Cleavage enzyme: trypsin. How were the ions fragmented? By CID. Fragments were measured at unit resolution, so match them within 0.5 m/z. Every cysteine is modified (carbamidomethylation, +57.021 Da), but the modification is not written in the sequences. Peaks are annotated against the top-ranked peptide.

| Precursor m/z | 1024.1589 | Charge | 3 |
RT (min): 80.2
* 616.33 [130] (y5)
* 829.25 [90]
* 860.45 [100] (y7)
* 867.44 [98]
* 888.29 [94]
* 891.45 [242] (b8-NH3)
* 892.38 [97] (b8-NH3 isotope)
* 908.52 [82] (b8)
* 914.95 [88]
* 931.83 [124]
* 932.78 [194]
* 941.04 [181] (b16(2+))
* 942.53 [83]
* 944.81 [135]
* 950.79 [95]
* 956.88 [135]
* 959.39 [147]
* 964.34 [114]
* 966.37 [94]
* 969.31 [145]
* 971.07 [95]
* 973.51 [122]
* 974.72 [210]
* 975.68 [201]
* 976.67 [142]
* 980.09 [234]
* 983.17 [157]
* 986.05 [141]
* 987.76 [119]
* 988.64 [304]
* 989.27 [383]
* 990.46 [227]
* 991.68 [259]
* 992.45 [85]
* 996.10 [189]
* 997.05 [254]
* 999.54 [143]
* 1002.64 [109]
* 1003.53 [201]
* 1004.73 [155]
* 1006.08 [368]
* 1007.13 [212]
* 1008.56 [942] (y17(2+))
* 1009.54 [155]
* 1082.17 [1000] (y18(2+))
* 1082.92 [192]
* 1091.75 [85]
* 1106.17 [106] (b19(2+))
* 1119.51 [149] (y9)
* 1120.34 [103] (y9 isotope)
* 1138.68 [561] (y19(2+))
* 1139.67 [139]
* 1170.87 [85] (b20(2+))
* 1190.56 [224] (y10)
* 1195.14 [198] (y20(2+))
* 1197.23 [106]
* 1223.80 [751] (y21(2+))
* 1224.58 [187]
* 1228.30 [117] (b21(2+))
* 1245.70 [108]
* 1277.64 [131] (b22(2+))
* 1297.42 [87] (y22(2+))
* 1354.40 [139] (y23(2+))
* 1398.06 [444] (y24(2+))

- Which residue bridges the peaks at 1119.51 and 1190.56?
  The observed gap, 71.05, agrees with the residue mass of alanine (A), 71.04.

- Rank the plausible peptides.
  LYSNFGLLFPYGHEELAVCEDVDQVR (secure)